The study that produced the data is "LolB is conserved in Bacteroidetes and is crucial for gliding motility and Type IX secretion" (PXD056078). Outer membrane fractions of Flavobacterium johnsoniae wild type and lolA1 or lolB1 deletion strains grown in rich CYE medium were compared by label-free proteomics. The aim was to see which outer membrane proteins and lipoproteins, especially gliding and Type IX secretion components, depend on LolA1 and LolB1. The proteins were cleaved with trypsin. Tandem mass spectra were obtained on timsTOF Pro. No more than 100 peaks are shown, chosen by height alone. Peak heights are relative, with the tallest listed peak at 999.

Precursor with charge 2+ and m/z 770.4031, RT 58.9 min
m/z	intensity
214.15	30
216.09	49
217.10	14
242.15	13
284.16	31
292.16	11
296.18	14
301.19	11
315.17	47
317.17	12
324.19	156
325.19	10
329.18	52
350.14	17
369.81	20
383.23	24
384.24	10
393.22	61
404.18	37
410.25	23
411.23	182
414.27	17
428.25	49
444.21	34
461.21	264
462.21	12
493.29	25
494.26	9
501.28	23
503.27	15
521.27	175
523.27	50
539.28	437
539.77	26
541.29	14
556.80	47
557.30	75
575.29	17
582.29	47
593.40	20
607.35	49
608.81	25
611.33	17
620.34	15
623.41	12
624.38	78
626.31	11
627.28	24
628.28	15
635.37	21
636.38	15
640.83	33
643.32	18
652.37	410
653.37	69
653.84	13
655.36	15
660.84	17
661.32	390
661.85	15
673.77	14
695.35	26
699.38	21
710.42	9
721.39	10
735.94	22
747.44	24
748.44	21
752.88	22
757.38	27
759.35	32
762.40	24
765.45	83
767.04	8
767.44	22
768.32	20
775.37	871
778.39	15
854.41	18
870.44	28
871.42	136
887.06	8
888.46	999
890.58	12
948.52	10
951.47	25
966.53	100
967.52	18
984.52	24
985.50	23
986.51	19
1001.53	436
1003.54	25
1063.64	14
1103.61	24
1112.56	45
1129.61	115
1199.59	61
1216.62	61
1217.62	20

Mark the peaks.
404.18 y3 | 461.21 y4 | 661.32 y6 | 775.37 y7 | 888.46 y8 | 1001.53 y9 | 501.28 y9++ | 1129.61 y10 | 1216.62 y11 | 608.81 y11++ | 324.19 b3 | 411.23 b4 | 539.28 b5 | 652.37 b6 | 765.45 b7 | 966.53 b9 | 643.32 y6-H2O | 870.44 y8-H2O | 871.42 y8-NH3 | 984.52 y9-NH3 | 1112.56 y10-NH3 | 556.80 y10-NH3++ | 1199.59 y11-NH3 | 393.22 b4-H2O | 521.27 b5-H2O | 747.44 b7-H2O | 948.52 b9-H2O | 624.38 a6 | 329.18 SQI internal | 428.25 LVSQ internal | 653.37 b6 isotope | 748.44 b7-H2O isotope | 967.52 b9 isotope | 1217.62 y11 isotope

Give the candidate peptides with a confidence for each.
{"[Gln->pyro-Glu]-QLVSQIINSLGNDR": "90%"}

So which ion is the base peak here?
m/z 888.46 is due to y8, that is, the last 8 residues (INSLGNDR), charge 1+.

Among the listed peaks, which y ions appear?
y3, y4, y6, y7, y8, y9, y10 and y11.